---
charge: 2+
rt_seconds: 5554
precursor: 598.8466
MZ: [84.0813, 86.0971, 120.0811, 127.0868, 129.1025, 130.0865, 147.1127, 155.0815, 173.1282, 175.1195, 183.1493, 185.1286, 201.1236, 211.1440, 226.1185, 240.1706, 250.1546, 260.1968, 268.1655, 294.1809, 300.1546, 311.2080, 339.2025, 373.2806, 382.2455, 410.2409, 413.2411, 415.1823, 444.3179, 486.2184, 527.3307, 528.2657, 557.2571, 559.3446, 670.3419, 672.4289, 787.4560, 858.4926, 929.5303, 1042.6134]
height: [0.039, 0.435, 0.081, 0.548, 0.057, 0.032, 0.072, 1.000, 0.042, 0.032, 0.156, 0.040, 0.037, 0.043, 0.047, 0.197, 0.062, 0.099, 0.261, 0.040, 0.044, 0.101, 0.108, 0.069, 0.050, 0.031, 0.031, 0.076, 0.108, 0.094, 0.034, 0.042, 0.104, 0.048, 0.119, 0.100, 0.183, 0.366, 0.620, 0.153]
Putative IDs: {"GPIAADLDAILK": "confident, 99%"}
Chemical formula: C54H93N13O17
Monoisotopic mass: 1195.6812 Da
Explained intensity: 88%
Cleavages seen: 10 of 11
From protein: DUF2380 domain-containing protein (EHO51_02335, A0A3G8M3S8)
Precursor neutral mass: 1195.679 Da
Order not shown by the fragments: G1-P2
Annotation: {"84.08": "K-NH3 immonium", "86.10": "L/I immonium", "127.09": "a_2", "129.10": "y_1-H2O", "130.09": "y_1-NH3", "147.11": "y_1", "155.08": "b_2", "183.15": "int PI-CO", "185.13": "int IA", "211.14": "int PI", "240.17": "a_3", "250.15": "b_3-H2O", "260.20": "y_2", "268.17": "b_3", "300.15": "int ADL", "311.21": "a_4", "339.20": "b_4", "373.28": "y_3", "382.25": "a_5", "410.24": "b_5", "413.24": "int LDAI", "415.18": "int ADLD", "444.32": "y_4", "559.34": "y_5", "672.43": "y_6", "787.46": "y_7", "858.49": "y_8", "929.53": "y_9", "1042.61": "y_10"}

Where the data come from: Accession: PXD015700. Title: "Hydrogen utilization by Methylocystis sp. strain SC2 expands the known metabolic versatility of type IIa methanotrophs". The sample was sourced from Methylocystis hydrogenophila. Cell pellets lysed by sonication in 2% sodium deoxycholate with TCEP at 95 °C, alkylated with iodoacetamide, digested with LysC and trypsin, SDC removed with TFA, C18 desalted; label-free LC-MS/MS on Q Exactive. Sample conditions: strain: SC2; material: cells. Enzyme used for proteolysis: trypsin. The mass spectrometer was Q Exactive.